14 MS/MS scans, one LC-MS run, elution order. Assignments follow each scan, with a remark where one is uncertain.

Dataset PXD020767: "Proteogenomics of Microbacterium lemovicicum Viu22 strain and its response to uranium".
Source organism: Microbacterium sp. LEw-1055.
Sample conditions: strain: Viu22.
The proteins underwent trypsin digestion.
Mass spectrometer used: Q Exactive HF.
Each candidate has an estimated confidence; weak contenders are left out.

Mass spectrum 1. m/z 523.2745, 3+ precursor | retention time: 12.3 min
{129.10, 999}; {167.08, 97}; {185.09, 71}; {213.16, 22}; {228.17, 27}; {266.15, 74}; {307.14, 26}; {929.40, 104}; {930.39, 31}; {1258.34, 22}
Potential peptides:
1) VKPSVKPIC[Carbamidomethyl]DHC[Carbamidomethyl]K | highly likely
Identified fragments:
- y1-H2O, 129.10
- b2, 228.17
- y2, 307.14
- y7, 929.40

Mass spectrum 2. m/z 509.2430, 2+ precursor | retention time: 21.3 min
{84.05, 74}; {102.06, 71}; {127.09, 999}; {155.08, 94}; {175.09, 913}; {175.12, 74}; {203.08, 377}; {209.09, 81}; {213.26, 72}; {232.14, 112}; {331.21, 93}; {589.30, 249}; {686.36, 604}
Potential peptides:
1) AMEPGSNVGR | almost certain
Identified fragments:
- imm. E-H2O, 84.05
- imm. E, 102.06
- int PG-CO, 127.09
- int PG, 155.08
- a2, 175.09
- y1, 175.12
- b2, 203.08
- y2, 232.14
- y3, 331.21
- y6, 589.30
- y7, 686.36

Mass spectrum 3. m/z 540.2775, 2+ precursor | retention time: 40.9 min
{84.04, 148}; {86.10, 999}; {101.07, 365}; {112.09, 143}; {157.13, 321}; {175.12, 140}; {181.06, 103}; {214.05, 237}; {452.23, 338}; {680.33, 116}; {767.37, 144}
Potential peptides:
1) IAQSLDGYGR | highly likely
Identified fragments:
- imm. Q-NH3, 84.04
- imm. L/I, 86.10
- imm. Q, 101.07
- imm. R-NH3, 112.09
- a2, 157.13
- y1, 175.12
- y4, 452.23
- y6, 680.33
- y7, 767.37

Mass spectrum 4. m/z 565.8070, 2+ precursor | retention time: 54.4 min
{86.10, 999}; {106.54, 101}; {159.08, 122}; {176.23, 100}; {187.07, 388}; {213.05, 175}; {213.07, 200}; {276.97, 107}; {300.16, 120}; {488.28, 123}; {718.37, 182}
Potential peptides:
1) DALLTEGVAGGK | highly likely
Identified fragments:
- imm. L/I, 86.10
- a2, 159.08
- b2, 187.07
- b3, 300.16
- y6, 488.28
- y8, 718.37

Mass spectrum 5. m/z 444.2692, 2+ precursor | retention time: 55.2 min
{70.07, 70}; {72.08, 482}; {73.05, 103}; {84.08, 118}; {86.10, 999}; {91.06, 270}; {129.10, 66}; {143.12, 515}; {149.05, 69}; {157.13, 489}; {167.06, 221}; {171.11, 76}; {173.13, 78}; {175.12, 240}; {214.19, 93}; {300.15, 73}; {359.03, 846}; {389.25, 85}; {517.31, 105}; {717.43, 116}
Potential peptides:
1) AVSLSAALR | highly likely
Identified fragments:
- imm. V, 72.08
- imm. L/I, 86.10
- a2, 143.12
- b2, 171.11
- y1, 175.12
- y5, 517.31
- y7, 717.43

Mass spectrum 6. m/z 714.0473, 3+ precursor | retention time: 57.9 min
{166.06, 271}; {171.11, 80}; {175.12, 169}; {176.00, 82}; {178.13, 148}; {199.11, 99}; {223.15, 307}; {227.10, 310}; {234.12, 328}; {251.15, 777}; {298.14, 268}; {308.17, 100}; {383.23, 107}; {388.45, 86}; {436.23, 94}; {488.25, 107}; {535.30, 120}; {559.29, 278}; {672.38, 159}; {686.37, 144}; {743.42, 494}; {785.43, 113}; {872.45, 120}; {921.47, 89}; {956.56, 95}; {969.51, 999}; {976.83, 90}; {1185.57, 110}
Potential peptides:
1) LHGLGAHVAVTDPEAIANAQR | almost certain
Identified fragments:
- int GL, 171.11
- y1, 175.12
- int PE-CO, 199.11
- a2, 223.15
- int PE, 227.10
- b2, 251.15
- int PEA, 298.14
- b3, 308.17
- y4, 488.25
- y5, 559.29
- y6, 672.38
- b7, 686.37
- y7, 743.42
- b8, 785.43
- y8, 872.45
- y9, 969.51
- y11, 1185.57

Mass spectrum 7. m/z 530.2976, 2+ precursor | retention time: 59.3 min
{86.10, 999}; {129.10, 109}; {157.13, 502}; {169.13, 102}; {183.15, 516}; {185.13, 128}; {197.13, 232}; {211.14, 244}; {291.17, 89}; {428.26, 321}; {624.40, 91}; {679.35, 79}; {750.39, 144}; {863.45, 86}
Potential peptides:
1) VPLASGMLSGK | highly likely
Identified fragments:
- imm. L/I, 86.10
- y1-H2O, 129.10
- int LA-CO, 157.13
- a2, 169.13
- int PL-CO, 183.15
- int LA, 185.13
- b2, 197.13
- int PL, 211.14
- y3, 291.17
- y7, 679.35
- y8, 750.39
- y9, 863.45

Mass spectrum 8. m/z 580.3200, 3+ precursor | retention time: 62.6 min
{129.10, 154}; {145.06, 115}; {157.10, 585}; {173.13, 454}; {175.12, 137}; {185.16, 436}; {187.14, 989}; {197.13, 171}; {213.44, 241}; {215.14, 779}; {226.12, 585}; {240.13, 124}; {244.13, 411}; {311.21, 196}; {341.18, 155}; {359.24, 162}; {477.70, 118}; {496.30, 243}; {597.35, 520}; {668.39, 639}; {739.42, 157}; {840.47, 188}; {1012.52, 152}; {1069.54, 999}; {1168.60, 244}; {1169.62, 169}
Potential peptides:
1) VGSITLVGGDTAATHLAR | almost certain
Identified fragments:
- a2, 129.10
- int GS, 145.06
- b2, 157.10
- y1, 175.12
- int IT-CO, 187.14
- int IT-H2O, 197.13
- int IT, 215.14
- b3-H2O, 226.12
- b3, 244.13
- y3, 359.24
- y4, 496.30
- y5, 597.35
- y6, 668.39
- y7, 739.42
- y8, 840.47
- y10, 1012.52
- y11, 1069.54
- y12, 1168.60

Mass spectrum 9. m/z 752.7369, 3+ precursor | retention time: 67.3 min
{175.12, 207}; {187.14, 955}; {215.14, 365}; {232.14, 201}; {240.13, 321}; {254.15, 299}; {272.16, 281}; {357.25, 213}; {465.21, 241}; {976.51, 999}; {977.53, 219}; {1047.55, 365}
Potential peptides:
1) ITGLVEKPNAADAPSNYAVIGR | highly likely
Identified fragments:
- y1, 175.12
- a2, 187.14
- b2, 215.14
- y2, 232.14
- b3-H2O, 254.15
- b3, 272.16
- y9, 976.51
- y10, 1047.55

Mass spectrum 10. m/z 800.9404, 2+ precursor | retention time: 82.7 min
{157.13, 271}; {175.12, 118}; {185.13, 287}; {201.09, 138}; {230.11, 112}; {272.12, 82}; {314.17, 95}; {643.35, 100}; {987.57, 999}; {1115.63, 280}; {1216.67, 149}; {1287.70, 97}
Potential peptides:
1) LAEATGAPVVTTLMAR | highly likely
Identified fragments:
- a2, 157.13
- y1, 175.12
- b2, 185.13
- int AE, 201.09
- int ATG, 230.11
- int AEA, 272.12
- b3, 314.17
- y9, 987.57
- y11, 1115.63
- y12, 1216.67
- y13, 1287.70

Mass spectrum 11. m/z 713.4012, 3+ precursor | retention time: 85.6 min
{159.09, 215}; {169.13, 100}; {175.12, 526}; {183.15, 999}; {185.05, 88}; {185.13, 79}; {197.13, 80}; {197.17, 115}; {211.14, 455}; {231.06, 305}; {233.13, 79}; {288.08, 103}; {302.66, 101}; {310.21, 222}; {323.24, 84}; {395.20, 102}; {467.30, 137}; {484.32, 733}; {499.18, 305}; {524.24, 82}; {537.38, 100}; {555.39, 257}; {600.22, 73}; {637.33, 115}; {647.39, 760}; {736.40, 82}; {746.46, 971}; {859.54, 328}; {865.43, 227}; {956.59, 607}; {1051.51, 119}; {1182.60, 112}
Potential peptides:
1) KVILTPDNGDEPIVYPVLR | highly likely
Identified fragments:
- int PV-CO, 169.13
- y1, 175.12
- int PV, 197.13
- b2-NH3, 211.14
- int PIV, 310.21
- b3-H2O, 323.24
- y4-NH3, 467.30
- y4, 484.32
- int PDNGD, 499.18
- b5-H2O, 537.38
- b5, 555.39
- y5, 647.39
- y6, 746.46
- y7, 859.54
- y8, 956.59
- b11, 1182.60

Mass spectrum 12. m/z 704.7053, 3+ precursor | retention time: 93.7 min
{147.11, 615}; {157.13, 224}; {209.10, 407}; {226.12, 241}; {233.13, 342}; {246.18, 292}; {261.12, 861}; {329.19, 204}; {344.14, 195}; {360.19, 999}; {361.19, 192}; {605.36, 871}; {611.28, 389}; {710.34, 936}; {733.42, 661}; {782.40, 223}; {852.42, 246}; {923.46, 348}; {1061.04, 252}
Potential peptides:
1) AHTTAEVAAALDDLGAPYVVK | highly likely
Identified fragments:
- y1, 147.11
- b2, 209.10
- int GAP, 226.12
- int PY-CO, 233.13
- y2, 246.18
- int PY, 261.12
- int LDD, 344.14
- int PYV, 360.19
- y5, 605.36
- b6, 611.28
- b7, 710.34
- y7, 733.42
- b9, 852.42
- b10, 923.46

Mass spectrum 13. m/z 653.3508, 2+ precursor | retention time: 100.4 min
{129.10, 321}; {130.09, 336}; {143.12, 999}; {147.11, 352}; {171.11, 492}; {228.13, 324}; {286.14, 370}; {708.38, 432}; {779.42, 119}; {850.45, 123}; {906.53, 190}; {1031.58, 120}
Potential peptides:
1) GLGLDAAPAAFFR | highly likely
Identified fragments:
- a2, 143.12
- b2, 171.11
- b3, 228.13
- int GLD, 286.14
- y6, 708.38
- y7, 779.42
- y8, 850.45

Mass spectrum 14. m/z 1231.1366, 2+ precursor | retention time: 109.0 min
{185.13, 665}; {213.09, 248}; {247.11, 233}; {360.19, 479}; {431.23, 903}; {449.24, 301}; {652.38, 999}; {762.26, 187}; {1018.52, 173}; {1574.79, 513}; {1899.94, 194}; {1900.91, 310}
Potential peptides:
1) AIYTLPDLPYDYAALEPHISAK | about even
Identified fragments:
- b2, 185.13
- int PD, 213.09
- b4-H2O, 431.23
- b4, 449.24
- y6, 652.38
- y14, 1574.79
- y17, 1899.94